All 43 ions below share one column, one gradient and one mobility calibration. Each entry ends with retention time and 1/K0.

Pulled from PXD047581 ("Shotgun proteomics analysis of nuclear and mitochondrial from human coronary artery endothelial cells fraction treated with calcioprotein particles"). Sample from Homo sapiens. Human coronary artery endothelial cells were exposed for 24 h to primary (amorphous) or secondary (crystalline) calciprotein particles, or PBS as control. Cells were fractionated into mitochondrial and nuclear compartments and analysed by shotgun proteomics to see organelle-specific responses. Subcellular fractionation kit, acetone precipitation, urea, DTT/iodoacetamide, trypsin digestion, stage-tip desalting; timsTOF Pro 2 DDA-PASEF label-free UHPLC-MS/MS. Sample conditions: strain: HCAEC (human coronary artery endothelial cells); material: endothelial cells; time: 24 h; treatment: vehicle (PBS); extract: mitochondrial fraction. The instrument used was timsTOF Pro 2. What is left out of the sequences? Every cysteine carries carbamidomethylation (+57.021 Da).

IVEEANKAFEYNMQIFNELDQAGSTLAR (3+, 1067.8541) RT 50.7 min; 1/K0 = 1.078
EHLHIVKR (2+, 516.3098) RT 8.2 min; 1/K0 = 0.851
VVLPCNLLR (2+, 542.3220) RT 36.0 min; 1/K0 = 0.854
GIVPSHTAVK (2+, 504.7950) RT 11.1 min; 1/K0 = 0.843
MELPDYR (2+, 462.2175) RT 22.4 min; 1/K0 = 0.820
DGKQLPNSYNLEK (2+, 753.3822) RT 27.9 min; 1/K0 = 1.014
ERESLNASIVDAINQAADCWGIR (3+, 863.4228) RT 51.0 min; 1/K0 = 0.965
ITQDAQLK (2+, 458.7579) RT 17.4 min; 1/K0 = 0.817
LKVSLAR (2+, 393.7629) RT 12.9 min; 1/K0 = 0.772
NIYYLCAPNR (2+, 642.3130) RT 25.5 min; 1/K0 = 0.922
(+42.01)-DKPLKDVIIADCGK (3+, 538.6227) RT 25.0 min; 1/K0 = 0.822
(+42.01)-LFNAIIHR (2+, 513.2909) RT 45.7 min; 1/K0 = 0.842
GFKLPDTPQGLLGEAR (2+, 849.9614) RT 39.3 min; 1/K0 = 1.090
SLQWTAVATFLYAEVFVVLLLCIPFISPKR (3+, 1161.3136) RT 55.0 min; 1/K0 = 1.341
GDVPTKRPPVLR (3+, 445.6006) RT 11.9 min; 1/K0 = 0.718
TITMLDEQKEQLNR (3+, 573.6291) RT 21.0 min; 1/K0 = 0.829
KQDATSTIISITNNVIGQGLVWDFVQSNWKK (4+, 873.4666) RT 52.9 min; 1/K0 = 1.100
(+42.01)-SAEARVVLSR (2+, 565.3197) RT 49.5 min; 1/K0 = 0.886
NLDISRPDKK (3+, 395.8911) RT 9.7 min; 1/K0 = 0.700
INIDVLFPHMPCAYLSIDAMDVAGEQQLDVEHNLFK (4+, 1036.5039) RT 52.7 min; 1/K0 = 1.211
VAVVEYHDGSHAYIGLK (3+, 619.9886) RT 23.6 min; 1/K0 = 0.936
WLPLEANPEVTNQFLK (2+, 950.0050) RT 47.6 min; 1/K0 = 1.144
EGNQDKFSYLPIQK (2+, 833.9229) RT 26.4 min; 1/K0 = 1.059
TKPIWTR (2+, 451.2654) RT 11.8 min; 1/K0 = 0.791
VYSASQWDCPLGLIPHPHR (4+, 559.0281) RT 39.1 min; 1/K0 = 0.830
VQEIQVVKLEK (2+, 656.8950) RT 21.5 min; 1/K0 = 0.978
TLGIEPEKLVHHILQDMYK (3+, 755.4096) RT 46.6 min; 1/K0 = 0.983
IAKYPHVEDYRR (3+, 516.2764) RT 10.8 min; 1/K0 = 0.829
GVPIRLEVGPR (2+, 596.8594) RT 25.2 min; 1/K0 = 0.945
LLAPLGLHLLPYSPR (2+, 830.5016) RT 47.0 min; 1/K0 = 1.154
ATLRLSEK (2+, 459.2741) RT 11.3 min; 1/K0 = 0.807
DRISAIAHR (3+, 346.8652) RT 9.7 min; 1/K0 = 0.674
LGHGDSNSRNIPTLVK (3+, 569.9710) RT 26.9 min; 1/K0 = 0.769
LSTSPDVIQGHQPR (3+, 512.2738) RT 15.7 min; 1/K0 = 0.803
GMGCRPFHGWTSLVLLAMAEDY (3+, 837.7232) RT 52.1 min; 1/K0 = 0.932
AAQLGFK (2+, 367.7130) RT 14.4 min; 1/K0 = 0.706
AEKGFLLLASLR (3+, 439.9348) RT 39.6 min; 1/K0 = 0.783
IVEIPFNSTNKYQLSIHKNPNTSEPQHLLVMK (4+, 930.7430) RT 35.6 min; 1/K0 = 1.056
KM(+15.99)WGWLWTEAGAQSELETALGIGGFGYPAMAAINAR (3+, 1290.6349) RT 53.2 min; 1/K0 = 1.171
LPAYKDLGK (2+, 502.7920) RT 14.6 min; 1/K0 = 0.837
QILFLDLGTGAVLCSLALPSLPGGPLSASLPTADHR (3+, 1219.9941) RT 54.3 min; 1/K0 = 1.173
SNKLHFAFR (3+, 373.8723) RT 15.6 min; 1/K0 = 0.747
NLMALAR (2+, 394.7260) RT 21.9 min; 1/K0 = 0.751